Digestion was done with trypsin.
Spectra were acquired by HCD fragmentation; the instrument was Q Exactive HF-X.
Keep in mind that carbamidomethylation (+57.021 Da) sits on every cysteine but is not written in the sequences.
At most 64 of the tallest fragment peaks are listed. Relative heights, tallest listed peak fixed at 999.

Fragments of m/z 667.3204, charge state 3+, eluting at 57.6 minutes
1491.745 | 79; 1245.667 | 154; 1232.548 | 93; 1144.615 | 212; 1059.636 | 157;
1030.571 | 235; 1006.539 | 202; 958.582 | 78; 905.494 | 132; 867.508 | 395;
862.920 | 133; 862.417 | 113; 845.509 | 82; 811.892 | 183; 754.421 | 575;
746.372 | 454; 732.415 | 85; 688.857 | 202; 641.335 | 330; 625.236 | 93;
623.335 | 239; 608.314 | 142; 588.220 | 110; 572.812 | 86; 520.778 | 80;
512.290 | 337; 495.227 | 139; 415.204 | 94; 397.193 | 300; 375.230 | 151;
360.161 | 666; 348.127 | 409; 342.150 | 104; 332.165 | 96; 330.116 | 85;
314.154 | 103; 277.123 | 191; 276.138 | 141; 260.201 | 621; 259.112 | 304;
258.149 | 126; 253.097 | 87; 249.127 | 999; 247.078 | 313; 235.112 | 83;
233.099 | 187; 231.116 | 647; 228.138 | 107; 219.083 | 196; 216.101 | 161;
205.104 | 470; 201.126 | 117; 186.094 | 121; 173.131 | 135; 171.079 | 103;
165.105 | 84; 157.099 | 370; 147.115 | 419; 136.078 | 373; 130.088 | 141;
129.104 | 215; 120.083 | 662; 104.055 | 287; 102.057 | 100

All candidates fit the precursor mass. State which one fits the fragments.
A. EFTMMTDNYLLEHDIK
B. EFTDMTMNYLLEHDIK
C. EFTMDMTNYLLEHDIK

Selected: C, EFTMDMTNYLLEHDIK.

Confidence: high, 99%
Annotated peaks: y1 = 147.12; y2 = 260.20; y3 = 375.23; y4 = 512.29; y5 = 641.34; y6 = 754.42; y7 = 867.51; y8 = 1030.57; y9 = 1144.62; y9^2 = 572.81; y10 = 1245.67; y10^2 = 623.34; y11^2 = 688.86; y12 = 1491.75; y12^2 = 746.37; y13^2 = 811.89; y14^2 = 862.42; b2 = 277.12; y1-H2O = 129.10; y1-NH3 = 130.09; b2-H2O = 259.11; b3-H2O = 360.16; a1 = 102.06; a2 = 249.13; TM-CO internal = 205.10; TN internal = 216.10; MD-CO internal = 219.08; TM internal = 233.10; MD internal = 247.08; HD internal = 253.10; TMD-H2O internal = 330.12; TMD internal = 348.13; LEHD internal = 495.23; Imm-M = 104.06; Imm-F = 120.08; Imm-Y = 136.08; y14^2 iso1 = 862.92